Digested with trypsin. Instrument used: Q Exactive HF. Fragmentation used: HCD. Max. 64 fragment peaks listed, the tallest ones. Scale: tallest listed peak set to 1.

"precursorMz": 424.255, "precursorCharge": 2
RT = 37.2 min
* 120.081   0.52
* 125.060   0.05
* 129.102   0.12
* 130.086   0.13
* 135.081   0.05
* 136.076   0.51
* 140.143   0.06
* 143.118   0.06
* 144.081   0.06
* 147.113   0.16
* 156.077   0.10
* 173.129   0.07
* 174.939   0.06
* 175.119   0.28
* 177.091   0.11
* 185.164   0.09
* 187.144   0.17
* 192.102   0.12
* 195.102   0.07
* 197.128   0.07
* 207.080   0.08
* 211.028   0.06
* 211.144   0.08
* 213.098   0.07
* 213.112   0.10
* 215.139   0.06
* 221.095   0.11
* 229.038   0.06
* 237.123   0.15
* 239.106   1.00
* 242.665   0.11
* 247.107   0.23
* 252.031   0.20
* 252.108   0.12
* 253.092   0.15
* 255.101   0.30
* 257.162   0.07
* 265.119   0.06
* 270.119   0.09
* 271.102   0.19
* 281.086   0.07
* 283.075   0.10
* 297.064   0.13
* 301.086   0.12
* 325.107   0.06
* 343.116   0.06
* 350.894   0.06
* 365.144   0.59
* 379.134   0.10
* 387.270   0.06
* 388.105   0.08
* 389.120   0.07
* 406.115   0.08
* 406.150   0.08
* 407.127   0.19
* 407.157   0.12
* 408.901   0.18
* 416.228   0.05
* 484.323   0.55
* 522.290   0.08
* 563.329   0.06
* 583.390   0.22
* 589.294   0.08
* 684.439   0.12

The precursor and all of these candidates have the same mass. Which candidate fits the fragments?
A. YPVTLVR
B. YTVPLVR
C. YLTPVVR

It is B, YTVPLVR. Matched b and y ions by option: 3 for A, 7 for B and 2 for C.

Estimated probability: 98%
Labelled peaks: 136.076 is imm Y | 175.119 is y1 | 237.123 is a2 | 242.665 is y4^2 | 247.107 is b2-H2O | 257.162 is y2-NH3 | 265.119 is b2 | 387.270 is y3 | 484.323 is y4 | 583.390 is y5 | 684.439 is y6